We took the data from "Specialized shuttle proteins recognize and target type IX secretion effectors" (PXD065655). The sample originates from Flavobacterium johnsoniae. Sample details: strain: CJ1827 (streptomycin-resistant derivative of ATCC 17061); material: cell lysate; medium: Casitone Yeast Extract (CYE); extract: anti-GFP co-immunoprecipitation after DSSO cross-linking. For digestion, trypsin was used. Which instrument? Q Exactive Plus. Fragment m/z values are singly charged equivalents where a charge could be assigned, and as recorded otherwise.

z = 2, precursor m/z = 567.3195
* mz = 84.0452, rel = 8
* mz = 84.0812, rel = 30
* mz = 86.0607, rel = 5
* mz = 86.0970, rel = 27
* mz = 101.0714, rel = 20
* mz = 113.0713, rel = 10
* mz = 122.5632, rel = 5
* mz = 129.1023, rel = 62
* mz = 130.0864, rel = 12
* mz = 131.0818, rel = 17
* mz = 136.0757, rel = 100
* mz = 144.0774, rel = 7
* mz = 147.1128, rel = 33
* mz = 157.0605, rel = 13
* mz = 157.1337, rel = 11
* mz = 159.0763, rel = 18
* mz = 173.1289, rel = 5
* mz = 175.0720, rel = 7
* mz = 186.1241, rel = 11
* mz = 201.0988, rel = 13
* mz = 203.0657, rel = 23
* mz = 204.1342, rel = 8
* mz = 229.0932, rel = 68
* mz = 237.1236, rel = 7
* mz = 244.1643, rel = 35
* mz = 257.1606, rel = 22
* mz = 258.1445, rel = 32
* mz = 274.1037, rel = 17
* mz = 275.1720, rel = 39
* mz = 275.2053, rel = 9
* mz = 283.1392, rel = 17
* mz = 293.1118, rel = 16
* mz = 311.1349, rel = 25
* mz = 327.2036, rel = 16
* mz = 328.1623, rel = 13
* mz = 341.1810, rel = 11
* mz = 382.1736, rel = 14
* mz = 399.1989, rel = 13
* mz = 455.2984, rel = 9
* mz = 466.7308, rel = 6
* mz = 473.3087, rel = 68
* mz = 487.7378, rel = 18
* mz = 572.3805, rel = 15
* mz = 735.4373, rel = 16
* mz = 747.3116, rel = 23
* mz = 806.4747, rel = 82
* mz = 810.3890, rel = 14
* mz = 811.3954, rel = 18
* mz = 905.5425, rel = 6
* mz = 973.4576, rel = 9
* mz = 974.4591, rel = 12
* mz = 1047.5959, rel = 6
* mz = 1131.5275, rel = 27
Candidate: (cam)-NGVAYVPTKK 0.65
Observed mass: 1132.624 Da
Annotation: 84.08: imm. K-17 | 129.10: y1-18 | 130.09: y1-17 | 136.08: imm. Y | 144.08: a1 | 147.11: y1 | 201.10: a2 | 229.09: b2 | 275.21: y2 | 311.13: b3-17 | 327.20: int. PTK | 328.16: b3 | 382.17: b4-17 | 399.20: b4 | 455.30: y4-18 | 473.31: y4 | 572.38: y5 | 735.44: y6 | 806.47: y7 | 905.54: y8